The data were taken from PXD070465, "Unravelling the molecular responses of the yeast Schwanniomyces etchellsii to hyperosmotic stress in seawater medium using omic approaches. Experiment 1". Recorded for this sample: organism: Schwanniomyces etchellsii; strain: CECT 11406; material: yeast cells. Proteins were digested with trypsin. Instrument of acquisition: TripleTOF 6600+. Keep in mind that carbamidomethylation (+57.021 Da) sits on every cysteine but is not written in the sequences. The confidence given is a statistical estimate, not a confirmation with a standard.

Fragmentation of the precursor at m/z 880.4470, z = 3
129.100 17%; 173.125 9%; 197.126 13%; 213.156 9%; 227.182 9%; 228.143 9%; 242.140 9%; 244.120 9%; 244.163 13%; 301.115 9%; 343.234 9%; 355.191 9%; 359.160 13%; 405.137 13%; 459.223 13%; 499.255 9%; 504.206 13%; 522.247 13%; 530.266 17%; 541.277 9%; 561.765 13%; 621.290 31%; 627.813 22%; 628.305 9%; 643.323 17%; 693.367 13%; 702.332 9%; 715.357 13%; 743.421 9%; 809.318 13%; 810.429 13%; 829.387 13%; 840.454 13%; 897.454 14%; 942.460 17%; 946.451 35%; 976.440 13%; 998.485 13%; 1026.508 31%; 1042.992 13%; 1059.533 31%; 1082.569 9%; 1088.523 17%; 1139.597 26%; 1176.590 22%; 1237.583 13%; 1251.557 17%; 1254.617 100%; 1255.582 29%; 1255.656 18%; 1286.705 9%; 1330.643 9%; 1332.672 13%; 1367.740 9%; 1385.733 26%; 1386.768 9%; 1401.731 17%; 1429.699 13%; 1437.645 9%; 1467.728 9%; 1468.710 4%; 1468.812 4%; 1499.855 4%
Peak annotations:
b9++: 530.266
y11++: 627.813
y5: 643.323
b12++: 693.367
y7: 829.387
y8: 942.460
b8: 946.451
b9: 1059.533
y11-NH3: 1237.583
y11: 1254.617
b12-H2O: 1367.740
b12: 1385.733
y13: 1467.728
Hits:
1. KCPFDAINIINVPTNLDAETTHR	90%
Modifications: only the fixed ones; Calculated monoisotopic mass: 2638.3173 Da; Measured neutral mass: 2638.319 Da